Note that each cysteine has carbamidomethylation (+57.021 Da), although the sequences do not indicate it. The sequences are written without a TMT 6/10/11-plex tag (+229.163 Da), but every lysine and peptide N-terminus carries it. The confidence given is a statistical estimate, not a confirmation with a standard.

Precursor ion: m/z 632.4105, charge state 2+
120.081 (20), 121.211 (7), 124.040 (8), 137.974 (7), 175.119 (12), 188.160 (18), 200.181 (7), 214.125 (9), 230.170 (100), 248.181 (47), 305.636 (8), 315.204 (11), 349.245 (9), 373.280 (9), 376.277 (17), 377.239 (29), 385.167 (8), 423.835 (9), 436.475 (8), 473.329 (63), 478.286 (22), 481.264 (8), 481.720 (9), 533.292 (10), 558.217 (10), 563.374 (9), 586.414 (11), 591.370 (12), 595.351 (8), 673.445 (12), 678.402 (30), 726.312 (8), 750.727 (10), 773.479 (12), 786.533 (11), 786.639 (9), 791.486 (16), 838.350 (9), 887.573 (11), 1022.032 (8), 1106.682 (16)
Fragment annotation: [(376.277, "y1 +K"), (473.329, "y2 +P"), (586.414, "y3 +L"), (673.445, "y4 +S"), (786.533, "y5 +I"), (887.573, "y6 +T"), (377.239, "b1 +F"), (478.286, "b2 +T"), (591.370, "b3 +I"), (678.402, "b4 +S"), (791.486, "b5 +L"), (773.479, "b5-H2O"), (349.245, "a1"), (563.374, "a3"), (120.081, "F immonium"), (230.170, "intact tag")]
Match: FTISLPK (confidence 99%)
PTMs: only the fixed ones | Calculated monoisotopic mass: 1262.8004 Da | Matched intensity: 58% | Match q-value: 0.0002 | Protein match: Periaxin (Prx, O55103) | Location: 910-916

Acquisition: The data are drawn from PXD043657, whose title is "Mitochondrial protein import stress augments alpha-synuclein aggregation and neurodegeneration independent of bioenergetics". The sample was taken from Mus musculus. The protein sample was treated with trypsin for digestion. The mass spectrometer used for acquisition was Orbitrap Fusion Lumos.